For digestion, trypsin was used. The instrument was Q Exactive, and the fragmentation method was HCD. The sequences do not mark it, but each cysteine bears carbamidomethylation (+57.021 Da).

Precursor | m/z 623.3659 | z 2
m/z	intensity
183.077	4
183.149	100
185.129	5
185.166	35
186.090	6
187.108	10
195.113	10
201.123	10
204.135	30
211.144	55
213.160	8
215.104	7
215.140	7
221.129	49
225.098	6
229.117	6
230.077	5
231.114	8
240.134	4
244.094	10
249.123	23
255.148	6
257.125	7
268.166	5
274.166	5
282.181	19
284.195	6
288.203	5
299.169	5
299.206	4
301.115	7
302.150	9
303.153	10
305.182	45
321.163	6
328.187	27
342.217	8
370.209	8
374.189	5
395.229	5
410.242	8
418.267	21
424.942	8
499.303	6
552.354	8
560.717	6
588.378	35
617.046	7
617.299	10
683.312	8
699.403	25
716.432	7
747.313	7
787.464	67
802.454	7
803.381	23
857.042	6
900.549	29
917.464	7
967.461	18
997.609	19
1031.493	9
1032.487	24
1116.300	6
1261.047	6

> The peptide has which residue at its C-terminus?
Lysine [K].

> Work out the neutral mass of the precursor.
Neutral mass = 2 × (m/z − 1.00728) = 1244.717 Da.

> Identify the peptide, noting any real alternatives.
FTPLAQGLLTGK (0.99)

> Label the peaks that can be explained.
{"y8": 787.464, "a2": 221.129, "y3": 305.182, "y6": 588.378, "y2": 204.135, "y9": 900.549, "y7-NH3": 699.403, "b2": 249.123, "y4": 418.267, "y10": 997.609, "internal-PLA": 282.181, "y2-NH3": 187.108, "internal-LAQG": 370.209, "internal-PLAQ": 410.242, "b2-H2O": 231.114, "internal-AQG": 257.125, "y7": 716.432, "internal-GLL": 284.195, "y10^2": 499.303, "internal-QGL": 299.169}

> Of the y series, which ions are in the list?
y2, y3, y4, y6, y7, y8, y9 and y10.

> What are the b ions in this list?
b2.